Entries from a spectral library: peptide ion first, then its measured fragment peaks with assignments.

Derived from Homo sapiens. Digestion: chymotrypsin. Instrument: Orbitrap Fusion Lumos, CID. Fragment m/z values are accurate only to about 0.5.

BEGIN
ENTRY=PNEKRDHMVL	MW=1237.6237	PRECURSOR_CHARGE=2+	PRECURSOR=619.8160
peak_mz & Abundance & assignment \\
269.22 & 0.03 &  \\
341.34 & 0.04 & b(3) \\
439.59 & 0.05 &  \\
467.32 & 0.02 &  \\
487.45 & 0.03 &  \\
488.52 & 0.04 &  \\
489.41 & 0.03 &  \\
495.91 & 0.07 &  \\
496.75 & 0.08 &  \\
499.41 & 0.09 & y(4) \\
500.39 & 0.03 & y(4) 13C \\
505.18 & 0.42 & b(8)++ or y(8)-H2O++ \\
507.57 & 0.04 &  \\
516.56 & 0.08 &  \\
531.74 & 0.05 &  \\
536.64 & 0.04 &  \\
540.40 & 0.09 &  \\
541.06 & 0.04 &  \\
545.35 & 0.12 & b(9)-H2O++ \\
546.05 & 0.17 &  \\
554.62 & 1.00 & b(9)++ \\
563.40 & 0.06 &  \\
564.08 & 0.03 &  \\
571.70 & 0.05 &  \\
589.12 & 0.03 &  \\
590.15 & 0.03 &  \\
592.46 & 0.04 &  \\
601.39 & 0.05 &  \\
602.38 & 0.12 &  \\
603.54 & 0.03 &  \\
610.83 & 0.14 & p-H2O++ \\
611.58 & 0.15 &  \\
740.47 & 0.16 & b(6) \\
741.43 & 0.07 & b(6) 13C \\
770.47 & 0.03 & y(6) \\
877.48 & 0.05 & b(7) \\
878.47 & 0.03 & b(7) 13C \\
898.55 & 0.06 & y(7) \\
899.57 & 0.03 & y(7) 13C \\
1027.63 & 0.02 & y(8) \\
END
Confidence: 0.99